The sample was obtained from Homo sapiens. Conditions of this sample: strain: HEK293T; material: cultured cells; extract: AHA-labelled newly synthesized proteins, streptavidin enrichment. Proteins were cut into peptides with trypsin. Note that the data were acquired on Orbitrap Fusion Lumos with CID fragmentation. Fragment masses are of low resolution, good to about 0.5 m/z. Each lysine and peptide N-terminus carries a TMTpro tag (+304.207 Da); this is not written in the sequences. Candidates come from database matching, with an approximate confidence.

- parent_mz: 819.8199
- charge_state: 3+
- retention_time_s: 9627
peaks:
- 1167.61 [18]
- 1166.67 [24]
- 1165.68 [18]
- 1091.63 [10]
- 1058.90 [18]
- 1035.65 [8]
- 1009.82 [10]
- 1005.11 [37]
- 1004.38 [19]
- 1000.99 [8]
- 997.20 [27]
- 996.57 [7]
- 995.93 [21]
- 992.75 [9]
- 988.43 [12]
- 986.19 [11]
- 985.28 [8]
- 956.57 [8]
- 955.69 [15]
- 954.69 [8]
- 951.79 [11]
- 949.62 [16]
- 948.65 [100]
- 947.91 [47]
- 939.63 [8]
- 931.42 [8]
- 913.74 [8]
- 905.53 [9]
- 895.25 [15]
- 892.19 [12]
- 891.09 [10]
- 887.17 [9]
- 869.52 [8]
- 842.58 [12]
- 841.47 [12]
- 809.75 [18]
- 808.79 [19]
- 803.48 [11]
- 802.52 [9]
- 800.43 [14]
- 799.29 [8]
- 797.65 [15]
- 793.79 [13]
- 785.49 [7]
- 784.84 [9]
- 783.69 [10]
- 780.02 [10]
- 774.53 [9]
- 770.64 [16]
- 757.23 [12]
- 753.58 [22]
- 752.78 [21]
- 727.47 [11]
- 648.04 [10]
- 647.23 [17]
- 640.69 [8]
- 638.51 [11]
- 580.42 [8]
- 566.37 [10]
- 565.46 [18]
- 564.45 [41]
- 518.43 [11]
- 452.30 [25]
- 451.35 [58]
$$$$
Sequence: ILEFQVMPQLLNYLK
Confidence: strong, 90%
Modifications: only the fixed ones | Elemental formula: C104[13C]14H191N21[15N]4O28S | Error: +0.7 ppm | Matched intensity: 26% | Cleavages seen: 6 of 14 | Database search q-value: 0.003 | Protein match: Programmed cell death protein 2 (PDCD2, Q16342) | Residues: 288-302 | Precursor neutral mass: 2456.438 Da | Stretches of unproven order: I1-M7, P8-L10
Fragment ions: 451.35 y(1), 564.45 y(2), 727.47 y(3), 841.47 y(4), 954.69 y(5), 647.23 y(8)²⁺, 1165.68 b(7), 752.78 b(10)²⁺, 947.91 b(13)²⁺, 1004.38 b(14)²⁺, 565.46 y(2) iso1